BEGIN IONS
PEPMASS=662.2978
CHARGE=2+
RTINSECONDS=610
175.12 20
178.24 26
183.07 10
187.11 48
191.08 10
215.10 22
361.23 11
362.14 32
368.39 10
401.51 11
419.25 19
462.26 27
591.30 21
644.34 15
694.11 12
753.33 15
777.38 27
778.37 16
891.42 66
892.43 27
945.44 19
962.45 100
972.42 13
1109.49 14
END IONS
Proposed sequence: DVM(ox)ANDAETSVR
Confidence: 0.99
Close rivals: none close
PTMs: oxidation on M3
Bond coverage: 7 of 11
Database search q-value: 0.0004
Protein match: Uncharacterized protein (I4F81_012513, A0ACC3CJB6)
Location: 131-142
Neutral mass: 1322.581 Da
Labelled peaks: y(9) 962.45, y(8) 891.42, a(2) 187.11, b(3) 362.14, y(7) 777.38, y(4) 462.26, b(2) 215.10, y(1) 175.12, y(9)-NH3 945.44, y(6)-H2O 644.34, y(10) 1109.49, y(3) 361.23

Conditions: The material is from Pyropia haitanensis. Experimental condition: material: thalli; treatment: hydrated (control). Protein cleavage by trypsin. Instrument and fragmentation method: Orbitrap Fusion Lumos, HCD.